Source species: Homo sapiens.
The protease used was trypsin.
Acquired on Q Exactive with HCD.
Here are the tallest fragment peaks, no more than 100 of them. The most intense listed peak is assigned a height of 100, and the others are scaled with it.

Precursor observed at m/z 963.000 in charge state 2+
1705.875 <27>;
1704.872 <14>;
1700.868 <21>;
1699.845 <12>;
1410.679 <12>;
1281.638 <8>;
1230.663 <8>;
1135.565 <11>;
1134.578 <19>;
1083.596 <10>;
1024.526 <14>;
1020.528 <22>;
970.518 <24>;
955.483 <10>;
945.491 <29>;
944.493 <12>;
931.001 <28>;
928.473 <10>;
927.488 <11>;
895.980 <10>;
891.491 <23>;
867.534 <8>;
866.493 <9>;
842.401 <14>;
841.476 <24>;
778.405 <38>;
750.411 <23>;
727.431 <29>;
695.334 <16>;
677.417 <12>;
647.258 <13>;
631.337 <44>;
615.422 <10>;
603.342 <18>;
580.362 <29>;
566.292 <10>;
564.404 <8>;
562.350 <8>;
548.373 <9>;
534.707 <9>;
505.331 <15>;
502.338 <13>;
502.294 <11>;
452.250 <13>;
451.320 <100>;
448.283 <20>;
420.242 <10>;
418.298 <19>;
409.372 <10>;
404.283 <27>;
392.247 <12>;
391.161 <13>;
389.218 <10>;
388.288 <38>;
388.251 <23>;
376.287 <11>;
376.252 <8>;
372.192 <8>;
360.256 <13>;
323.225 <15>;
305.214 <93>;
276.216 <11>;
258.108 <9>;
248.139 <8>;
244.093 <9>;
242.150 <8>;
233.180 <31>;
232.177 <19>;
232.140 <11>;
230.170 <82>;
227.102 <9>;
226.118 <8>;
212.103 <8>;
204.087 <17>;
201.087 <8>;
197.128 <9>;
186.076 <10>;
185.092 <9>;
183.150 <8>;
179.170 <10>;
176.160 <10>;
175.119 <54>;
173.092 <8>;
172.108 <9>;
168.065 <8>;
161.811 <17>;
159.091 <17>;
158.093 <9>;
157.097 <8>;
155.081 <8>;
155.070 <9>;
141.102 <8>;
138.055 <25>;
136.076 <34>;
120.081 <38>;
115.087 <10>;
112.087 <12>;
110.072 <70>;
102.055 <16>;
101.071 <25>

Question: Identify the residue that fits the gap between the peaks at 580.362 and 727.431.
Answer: The spacing comes out at 147.069. That corresponds to phenylalanine (F), residue mass 147.068.

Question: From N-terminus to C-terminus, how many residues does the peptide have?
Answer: It contains 10 residues.

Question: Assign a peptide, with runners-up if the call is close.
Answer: (tmtpro)-M(ox)NEFLENFEK(tmtpro)
Posterior probability: 0.99

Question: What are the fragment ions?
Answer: 102.055: imm. E | 120.081: imm. F | 305.214: tag ion | 451.320: y1 | 452.250: b1 | 502.294: b2-CH4SO | 562.350: y2-H2O | 566.292: b2 | 580.362: y2 | 631.337: b3-CH4SO | 695.334: b3 | 727.431: y3 | 778.405: b4-CH4SO | 841.476: y4 | 842.401: b4 | 891.491: b5-CH4SO | 927.488: a5 | 931.001: prec-CH4SO++ | 955.483: b5 | 970.518: y5 | 1020.528: b6-CH4SO | 1083.596: y6 | 1134.578: b7-CH4SO | 1230.663: y7 | 1281.638: b8-CH4SO | 1410.679: b9-CH4SO

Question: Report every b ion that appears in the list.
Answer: b1, b2, b3, b4 and b5.